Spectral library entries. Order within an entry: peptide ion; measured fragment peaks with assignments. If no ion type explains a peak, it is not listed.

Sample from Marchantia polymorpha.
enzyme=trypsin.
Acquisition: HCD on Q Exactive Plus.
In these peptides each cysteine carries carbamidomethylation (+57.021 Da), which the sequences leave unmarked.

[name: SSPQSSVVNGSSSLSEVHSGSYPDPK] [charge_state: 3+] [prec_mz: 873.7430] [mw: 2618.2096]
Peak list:
101.070, 2 (Imm-Q)
110.071, 3 (Imm-H)
129.102, 8 (y1-H2O)
130.085, 3 (y1-NH3)
136.075, 2 (Imm-Y)
147.076, 4 (a2)
147.112, 7 (y1)
198.124, 4 (internal PQ-CO)
226.118, 30 (internal PQ)
226.154, 7 (y2-H2O)
244.165, 100 (y2)
295.138, 3 (internal SPQ-H2O)
313.149, 14 (internal SPQ)
382.172, 4 (b4-H2O)
400.182, 5 (b4)
456.245, 4 (y4)
487.214, 3 (b5)
494.231, 4 (y9 2+)
499.249, 3 (internal PQSSV)
598.318, 3 (internal PQSSVV)
655.297, 3 (b7-H2O)
708.337, 4 (y13 2+)
763.358, 3 (y7)
815.722, 25 (y24 3+)
850.384, 8 (y8)
867.397, 5 (y17 2+)
924.417, 7 (y18 2+)
924.917, 9 (y18 2+ M+1)
973.948, 11 (y19 2+)
987.448, 12 (y9)
1086.517, 3 (y10)
1101.498, 21 (y22-H2O 2+)
1110.534, 10 (y22 2+)
1302.590, 4 (y12)
//
Confidence: 99%

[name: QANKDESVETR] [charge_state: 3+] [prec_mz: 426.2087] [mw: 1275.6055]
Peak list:
101.071, 12 (a1)
102.055, 30 (Imm-E)
112.087, 6 (Imm-R-NH3)
158.092, 10 (y1-NH3)
159.113, 14 (internal SV-CO)
172.108, 7 (a2)
175.119, 42 (y1)
182.092, 8 (b2-H2O)
183.076, 5 (b2-NH3)
187.108, 6 (internal SV)
194.103, 7 (y3-H2O 2+)
217.081, 8 (internal ES)
243.145, 5 (internal NK)
244.128, 6 (y4-NH3 2+)
245.076, 4 (internal DE)
252.642, 4 (y4 2+)
259.139, 8 (y2-NH3)
270.132, 17 (b5-H2O 2+)
276.166, 76 (y2)
296.135, 8 (b3-H2O)
297.120, 7 (b3-NH3)
334.653, 7 (b6-H2O 2+)
387.198, 20 (y3-H2O)
405.209, 100 (y3)
420.205, 63 (p-H2O 3+)
482.238, 9 (y8 2+)
504.277, 40 (y4)
539.264, 11 (y9 2+)
540.242, 25 (b5-NH3)
573.294, 6 (y5-H2O)
591.309, 40 (y5)
669.284, 13 (b6-NH3)
702.338, 7 (y6-H2O)
756.316, 12 (b7-NH3)
835.378, 15 (y7)
//
Confidence: 99%

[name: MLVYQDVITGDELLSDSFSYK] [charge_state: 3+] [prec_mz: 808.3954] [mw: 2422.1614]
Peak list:
102.055, 14 (Imm-E)
104.053, 8 (Imm-M)
120.080, 20 (Imm-F)
129.102, 10 (y1-H2O)
130.086, 6 (y1-NH3)
136.075, 13 (Imm-Y)
147.112, 16 (y1)
159.076, 7 (internal TG)
173.055, 6 (internal GD)
173.128, 4 (internal LS-CO)
183.112, 8 (internal LS-H2O)
187.143, 6 (internal IT-CO)
197.127, 17 (internal IT-H2O)
201.123, 8 (internal LS)
215.138, 9 (internal IT)
217.136, 24 (a2)
243.132, 6 (internal EL)
245.076, 11 (internal DE)
245.131, 34 (b2)
274.101, 16 (internal TGD)
292.129, 4 (internal YQ)
296.195, 10 (internal VIT-H2O)
302.096, 10 (internal GDE)
310.174, 11 (y2)
314.206, 6 (internal VIT)
343.159, 5 (internal QDV)
344.198, 16 (b3)
387.185, 7 (internal ITGD)
391.198, 4 (internal VYQ)
397.206, 17 (y3)
403.142, 17 (internal TGDE)
407.154, 8 (internal YQD)
506.220, 9 (internal VYQD)
544.274, 11 (y4)
631.303, 19 (y5)
635.321, 4 (b5)
746.331, 30 (y6)
750.343, 13 (b6)
815.346, 7 (y7-H2O)
833.362, 100 (y7)
849.412, 21 (b7)
928.438, 4 (y8-H2O)
946.447, 76 (y8)
962.491, 15 (b8)
1059.534, 19 (y9)
1188.573, 6 (y10)
1189.574, 6 (y10 M+1)
1360.608, 9 (y12)
1364.626, 9 (b12)
//
Confidence: 99%